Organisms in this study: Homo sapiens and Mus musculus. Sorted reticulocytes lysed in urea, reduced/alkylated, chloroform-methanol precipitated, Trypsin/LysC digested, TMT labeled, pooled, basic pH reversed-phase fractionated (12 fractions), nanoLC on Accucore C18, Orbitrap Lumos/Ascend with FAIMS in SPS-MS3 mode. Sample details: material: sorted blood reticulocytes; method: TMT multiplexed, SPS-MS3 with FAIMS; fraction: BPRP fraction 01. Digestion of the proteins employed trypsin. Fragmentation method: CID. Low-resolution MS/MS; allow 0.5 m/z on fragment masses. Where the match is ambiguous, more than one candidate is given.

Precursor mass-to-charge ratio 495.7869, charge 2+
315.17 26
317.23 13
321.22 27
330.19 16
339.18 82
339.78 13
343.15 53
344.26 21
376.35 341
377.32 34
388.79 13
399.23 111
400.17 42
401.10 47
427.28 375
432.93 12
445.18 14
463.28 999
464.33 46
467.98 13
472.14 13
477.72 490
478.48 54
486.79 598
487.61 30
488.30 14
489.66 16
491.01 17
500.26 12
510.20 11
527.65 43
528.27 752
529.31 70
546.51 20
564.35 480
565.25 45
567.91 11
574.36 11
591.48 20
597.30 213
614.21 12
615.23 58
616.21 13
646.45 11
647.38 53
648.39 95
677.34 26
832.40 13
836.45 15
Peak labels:
376.35	y1 +K(tmt)
463.28	y2 +S
564.35	y3 +T
427.28	b4
528.27	b5 +T
615.23	b6 +S
597.30	b6-H2O
399.23	a4
486.79	precursor-H2O^2
377.32	y1 M+1
464.33	y2 M+1
529.31	b5 M+1
565.25	y3 M+1
616.21	b6 M+1
Potential peptides:
- SLEPTSK(tmt)	80%
Observed mass: 989.559 Da